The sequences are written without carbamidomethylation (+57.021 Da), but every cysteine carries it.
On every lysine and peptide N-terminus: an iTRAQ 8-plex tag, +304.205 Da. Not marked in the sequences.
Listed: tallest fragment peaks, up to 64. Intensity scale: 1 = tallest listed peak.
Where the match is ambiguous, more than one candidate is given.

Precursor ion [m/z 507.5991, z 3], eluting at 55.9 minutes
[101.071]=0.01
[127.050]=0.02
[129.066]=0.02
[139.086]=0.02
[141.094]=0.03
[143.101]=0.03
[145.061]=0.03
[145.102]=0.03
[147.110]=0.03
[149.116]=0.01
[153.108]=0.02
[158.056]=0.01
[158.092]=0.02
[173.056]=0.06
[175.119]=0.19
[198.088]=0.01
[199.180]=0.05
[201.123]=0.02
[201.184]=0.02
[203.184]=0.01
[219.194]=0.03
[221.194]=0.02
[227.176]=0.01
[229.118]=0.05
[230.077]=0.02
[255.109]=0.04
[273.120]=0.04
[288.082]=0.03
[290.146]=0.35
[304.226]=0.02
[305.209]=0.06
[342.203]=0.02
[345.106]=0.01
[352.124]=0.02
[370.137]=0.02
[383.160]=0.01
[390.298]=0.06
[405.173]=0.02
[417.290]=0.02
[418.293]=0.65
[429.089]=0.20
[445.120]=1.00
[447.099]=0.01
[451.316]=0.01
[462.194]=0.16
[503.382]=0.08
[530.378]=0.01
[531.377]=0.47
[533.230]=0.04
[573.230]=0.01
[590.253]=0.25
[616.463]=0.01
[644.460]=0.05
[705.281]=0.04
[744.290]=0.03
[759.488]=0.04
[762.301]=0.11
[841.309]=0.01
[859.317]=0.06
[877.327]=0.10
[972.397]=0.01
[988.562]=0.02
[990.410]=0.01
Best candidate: LLIDGDGAGDDR
Probability correct: 99%
Molecular formula: C56[13C]7H105N18[15N]O24
Theoretical neutral mass: 1519.7785 Da
Mass error: -2.0 ppm
Cleavages seen: 11 of 11
Residues whose order the peaks leave open: none
Identified fragments:
[101.071]=0.01 [internal GA-CO]
[127.050]=0.02 [unassigned]
[129.066]=0.02 [internal GA]
[139.086]=0.02 [unassigned]
[141.094]=0.03 [unassigned]
[143.101]=0.03 [unassigned]
[145.061]=0.03 [internal DG-CO]
[145.102]=0.03 [unassigned]
[147.110]=0.03 [unassigned]
[149.116]=0.01 [unassigned]
[153.108]=0.02 [unassigned]
[158.056]=0.01 [unassigned]
[158.092]=0.02 [y1-NH3]
[173.056]=0.06 [internal DG]
[175.119]=0.19 [y1]
[198.088]=0.01 [unassigned]
[199.180]=0.05 [internal LI-CO]
[201.123]=0.02 [internal ID-CO]
[201.184]=0.02 [unassigned]
[203.184]=0.01 [unassigned]
[219.194]=0.03 [unassigned]
[221.194]=0.02 [unassigned]
[227.176]=0.01 [internal LI]
[229.118]=0.05 [internal ID]
[230.077]=0.02 [internal GDG]
[255.109]=0.04 [unassigned]
[273.120]=0.04 [y2-NH3]
[288.082]=0.03 [internal DGD]
[290.146]=0.35 [y2]
[304.226]=0.02 [unassigned]
[305.209]=0.06 [intact tag]
[342.203]=0.02 [internal LID]
[345.106]=0.01 [internal DGDG]
[352.124]=0.02 [unassigned]
[370.137]=0.02 [unassigned]
[383.160]=0.01 [unassigned]
[390.298]=0.06 [a1]
[405.173]=0.02 [y3]
[417.290]=0.02 [unassigned]
[418.293]=0.65 [b1]
[429.089]=0.20 [unassigned]
[445.120]=1.00 [unassigned]
[447.099]=0.01 [unassigned]
[451.316]=0.01 [unassigned]
[462.194]=0.16 [y4]
[503.382]=0.08 [a2]
[530.378]=0.01 [unassigned]
[531.377]=0.47 [b2]
[533.230]=0.04 [y5]
[573.230]=0.01 [y6-NH3]
[590.253]=0.25 [y6]
[616.463]=0.01 [a3]
[644.460]=0.05 [b3]
[705.281]=0.04 [y7]
[744.290]=0.03 [y8-H2O]
[759.488]=0.04 [b4]
[762.301]=0.11 [y8]
[841.309]=0.01 [unassigned]
[859.317]=0.06 [y9-H2O]
[877.327]=0.10 [y9]
[972.397]=0.01 [y10-H2O]
[988.562]=0.02 [b7]
[990.410]=0.01 [y10]

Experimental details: Sample: Rattus rattus. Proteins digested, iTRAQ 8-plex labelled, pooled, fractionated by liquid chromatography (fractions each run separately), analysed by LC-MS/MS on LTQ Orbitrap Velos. Sample conditions: material: INS-1E insulinoma cells; strain: INS-1E. Digestion enzyme: trypsin. MS2 spectra: HCD, acquired on LTQ Orbitrap Velos.